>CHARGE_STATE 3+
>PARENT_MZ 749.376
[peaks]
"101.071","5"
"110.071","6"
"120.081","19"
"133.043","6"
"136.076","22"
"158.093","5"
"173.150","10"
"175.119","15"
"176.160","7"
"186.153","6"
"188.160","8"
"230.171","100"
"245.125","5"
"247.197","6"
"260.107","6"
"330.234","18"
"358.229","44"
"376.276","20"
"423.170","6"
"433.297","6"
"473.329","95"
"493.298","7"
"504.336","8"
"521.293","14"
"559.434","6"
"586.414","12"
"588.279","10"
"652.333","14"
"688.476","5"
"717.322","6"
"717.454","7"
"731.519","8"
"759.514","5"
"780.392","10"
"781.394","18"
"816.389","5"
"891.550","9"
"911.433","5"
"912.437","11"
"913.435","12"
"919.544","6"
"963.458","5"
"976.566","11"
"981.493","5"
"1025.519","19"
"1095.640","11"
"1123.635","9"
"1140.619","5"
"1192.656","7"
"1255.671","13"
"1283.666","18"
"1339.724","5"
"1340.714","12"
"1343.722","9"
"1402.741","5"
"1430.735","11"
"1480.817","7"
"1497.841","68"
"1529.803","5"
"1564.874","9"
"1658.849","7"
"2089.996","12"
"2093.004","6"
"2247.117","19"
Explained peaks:
- y1, 175.119
- y4, 588.279
- y5, 717.322
- y6, 816.389
- y7, 963.458
- b2, 688.476
- b3, 759.514
- b4, 919.544
- b5, 976.566
- b6, 1123.635
- b7, 1283.666
- b8, 1430.735
- b9, 1529.803
- b10, 1658.849
- y1-NH3, 158.093
- y2-NH3, 245.125
- a1, 559.434
- a3, 731.519
- a4, 891.550
- a6, 1095.640
- a7, 1255.671
- a8, 1402.741
- imm(F), 120.081
- imm(C(cam)), 133.043
- imm(Y), 136.076
- cleaved tag, 230.171
First choice: (+229.16)-K(+229.16)TAC(+57.02)GFC(+57.02)FVEYYSR (confident, 99%)
Modifications: a TMT 6/10/11-plex tag on the N-terminus, a TMT 6/10/11-plex tag on K1, carbamidomethylation on C4 and carbamidomethylation on C7; Theoretical neutral mass: 2245.1066 Da; Matched intensity: 37%; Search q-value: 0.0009; Precursor neutral mass: 2245.106 Da

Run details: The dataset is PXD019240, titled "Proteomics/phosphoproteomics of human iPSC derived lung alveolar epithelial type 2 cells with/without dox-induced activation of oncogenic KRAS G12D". The analysed material came from Homo sapiens. The sample: strain: iPSC line with NKX2-1 GFP and SFTPC tdTomato reporters; material: iPSC-derived alveolar epithelial type 2 cells; genotype: doxycycline-inducible KRAS G12D in AAVS1; extract: whole proteome; tmt mix: doxycycline vs vehicle. Enzyme: trypsin. MS/MS acquired on Q Exactive HF-X. Charge deconvolution was applied to those fragments whose charge was readable.